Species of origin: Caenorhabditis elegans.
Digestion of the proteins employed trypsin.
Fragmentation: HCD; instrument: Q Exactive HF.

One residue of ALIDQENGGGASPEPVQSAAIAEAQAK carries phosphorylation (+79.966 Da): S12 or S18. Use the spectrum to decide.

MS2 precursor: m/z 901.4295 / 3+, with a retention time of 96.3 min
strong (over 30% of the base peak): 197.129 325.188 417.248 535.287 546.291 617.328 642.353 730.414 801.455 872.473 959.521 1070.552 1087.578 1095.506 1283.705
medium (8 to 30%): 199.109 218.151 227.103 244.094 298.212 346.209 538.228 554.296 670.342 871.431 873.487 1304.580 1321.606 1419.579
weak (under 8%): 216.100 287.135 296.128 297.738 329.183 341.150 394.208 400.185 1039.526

Take y10 at 959.521, y11 at 1087.578 and y13 at 1283.705: this evidence fits S12 and not S18. S12 bears the modification, and the peptide is ALIDQENGGGAS(+79.97)PEPVQSAAIAEAQAK.

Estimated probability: 99%
Fragment assignments:
* 197.129 = internal PV
* 199.109 = internal PE-28
* 216.100 = internal QS
* 218.151 = y2
* 227.103 = internal PE
* 244.094 = internal DQ
* 287.135 = internal QSA
* 298.212 = b3
* 325.188 = internal PVQ
* 329.183 = y3-17
* 346.209 = y3
* 400.185 = internal AEAQ
* 417.248 = y4
* 535.287 = y11-18^2
* 546.291 = y5
* 554.296 = internal PVQSAA
* 617.328 = y6
* 642.353 = y13^2
* 670.342 = b6
* 730.414 = y7
* 801.455 = y8
* 872.473 = y9
* 959.521 = y10
* 1070.552 = y11-17
* 1087.578 = y11
* 1095.506 = b12-98
* 1283.705 = y13
* 1321.606 = b14-98
* 1419.579 = b14